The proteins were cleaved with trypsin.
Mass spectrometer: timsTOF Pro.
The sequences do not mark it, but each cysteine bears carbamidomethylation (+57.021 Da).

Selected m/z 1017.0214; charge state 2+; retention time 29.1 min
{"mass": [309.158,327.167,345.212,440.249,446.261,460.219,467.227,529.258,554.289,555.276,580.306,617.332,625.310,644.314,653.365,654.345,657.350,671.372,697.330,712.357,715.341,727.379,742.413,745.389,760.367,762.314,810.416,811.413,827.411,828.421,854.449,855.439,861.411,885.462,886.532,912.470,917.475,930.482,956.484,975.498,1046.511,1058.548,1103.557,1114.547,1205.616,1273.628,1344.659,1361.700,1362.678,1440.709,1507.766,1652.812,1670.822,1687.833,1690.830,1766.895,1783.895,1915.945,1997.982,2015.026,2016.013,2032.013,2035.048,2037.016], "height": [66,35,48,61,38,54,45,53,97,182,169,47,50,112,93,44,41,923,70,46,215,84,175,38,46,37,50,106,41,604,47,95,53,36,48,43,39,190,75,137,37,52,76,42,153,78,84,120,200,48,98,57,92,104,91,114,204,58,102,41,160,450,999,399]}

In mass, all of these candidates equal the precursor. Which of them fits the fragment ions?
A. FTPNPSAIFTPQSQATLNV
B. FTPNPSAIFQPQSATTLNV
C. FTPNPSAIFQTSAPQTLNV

Option C: FTPNPSAIFQTSAPQTLNV.

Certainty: 0.99
Ion assignments:
* 309.16 = PNP internal
* 327.17 = PQT internal
* 345.21 = y3+
* 440.25 = PQTL internal
* 446.26 = y4+
* 460.22 = b4+
* 467.23 = PNPSA internal
* 554.29 = PQTLN internal
* 580.31 = PNPSAI internal
* 644.31 = b6+
* 653.37 = y6-H2O+
* 654.35 = y6-NH3+
* 671.37 = y6+
* 697.33 = b7-H2O+
* 715.34 = b7+
* 742.41 = y7+
* 810.42 = b8-H2O+
* 811.41 = b8-NH3+
* 828.42 = b8+
* 912.47 = y9-H2O+
* 930.48 = y9+
* 975.50 = b9+
* 1058.55 = y10+
* 1103.56 = b10+
* 1205.62 = y11+
* 1273.63 = b12-H2O+
* 1344.66 = b13-H2O+
* 1362.68 = b13+
* 1670.82 = b16-H2O+
* 1687.83 = y16+
* 1766.90 = y17-H2O+
* 1783.90 = b17-H2O+
* 1915.95 = b18+